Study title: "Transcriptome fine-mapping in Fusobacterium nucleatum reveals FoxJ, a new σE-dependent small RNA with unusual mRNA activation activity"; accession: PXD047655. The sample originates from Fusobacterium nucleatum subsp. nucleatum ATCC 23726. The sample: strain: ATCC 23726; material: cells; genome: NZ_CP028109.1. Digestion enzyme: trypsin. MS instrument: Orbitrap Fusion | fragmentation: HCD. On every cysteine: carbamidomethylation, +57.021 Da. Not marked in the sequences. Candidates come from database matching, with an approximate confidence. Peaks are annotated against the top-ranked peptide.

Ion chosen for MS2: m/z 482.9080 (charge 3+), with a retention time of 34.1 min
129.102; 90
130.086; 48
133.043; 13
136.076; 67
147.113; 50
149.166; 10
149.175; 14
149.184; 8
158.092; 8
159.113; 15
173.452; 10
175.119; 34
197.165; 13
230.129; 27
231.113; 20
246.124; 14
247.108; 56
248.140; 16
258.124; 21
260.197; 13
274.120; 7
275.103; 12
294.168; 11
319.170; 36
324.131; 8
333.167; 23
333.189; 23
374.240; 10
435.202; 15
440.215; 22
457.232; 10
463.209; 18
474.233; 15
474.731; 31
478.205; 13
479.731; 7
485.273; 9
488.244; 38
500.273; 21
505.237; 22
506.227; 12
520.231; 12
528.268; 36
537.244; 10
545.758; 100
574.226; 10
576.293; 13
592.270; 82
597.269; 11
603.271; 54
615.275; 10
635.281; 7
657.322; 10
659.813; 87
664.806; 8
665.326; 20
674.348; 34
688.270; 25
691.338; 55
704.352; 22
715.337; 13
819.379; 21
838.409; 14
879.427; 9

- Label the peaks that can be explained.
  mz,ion
175.119,y1
463.209,y3
576.293,y4
704.352,y5
819.379,y6
488.244,y7++
545.758,y8++
603.271,y9++
659.813,y10++
158.092,y1-NH3
479.731,y7-NH3++
537.244,y8-NH3++
133.043,C(cam) immonium

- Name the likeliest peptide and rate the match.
  #1 KLN[+0.9840]DRDQLCQR, probability 99%

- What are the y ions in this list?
  y1, y3, y4, y5, y6, y7, y8, y9 and y10.